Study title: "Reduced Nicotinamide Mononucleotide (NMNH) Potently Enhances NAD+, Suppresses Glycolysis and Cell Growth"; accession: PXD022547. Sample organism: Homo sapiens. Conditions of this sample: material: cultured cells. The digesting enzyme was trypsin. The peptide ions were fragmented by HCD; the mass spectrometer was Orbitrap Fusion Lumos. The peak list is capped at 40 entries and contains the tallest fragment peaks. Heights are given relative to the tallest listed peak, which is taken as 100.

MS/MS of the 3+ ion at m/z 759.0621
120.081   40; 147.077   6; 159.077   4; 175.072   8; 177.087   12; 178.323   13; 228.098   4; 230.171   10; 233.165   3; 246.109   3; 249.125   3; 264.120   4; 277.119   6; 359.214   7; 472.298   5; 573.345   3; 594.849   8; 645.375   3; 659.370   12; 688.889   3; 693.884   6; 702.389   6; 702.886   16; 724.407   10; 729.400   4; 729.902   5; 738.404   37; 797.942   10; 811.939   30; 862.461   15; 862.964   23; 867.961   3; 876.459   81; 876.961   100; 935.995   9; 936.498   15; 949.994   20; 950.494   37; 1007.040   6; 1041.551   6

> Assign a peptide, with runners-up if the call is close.
[TMT6plex]-ELTEEK[TMT6plex]ESAFEFLSSA
Probability correct: 99%

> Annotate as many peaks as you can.
177.087,y2
264.120,y3
359.214,b1
472.298,b2
573.345,b3
702.389,b4
594.849,b6 2+
659.370,b7 2+
702.886,b8 2+
738.404,b9 2+
811.939,b10 2+
876.459,b11 2+
949.994,b12 2+
159.077,y2-H2O
246.109,y3-H2O
693.884,b8-H2O 2+
729.400,b9-H2O 2+
147.077,int SS-CO
175.072,int SS
249.125,int FE-CO
277.119,int FE
645.375,int K[TMT6plex]ESA
120.081,immonium F
230.171,tag ion
729.902,b9-H2O 2+ iso1
876.961,b11 2+ iso1
950.494,b12 2+ iso1

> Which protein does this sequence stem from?
Malate dehydrogenase, cytoplasmic (MDH1, P40925), residues 319 to 334.

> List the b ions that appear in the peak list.
b1, b2, b3, b4, b6, b7, b8, b9, b10, b11 and b12.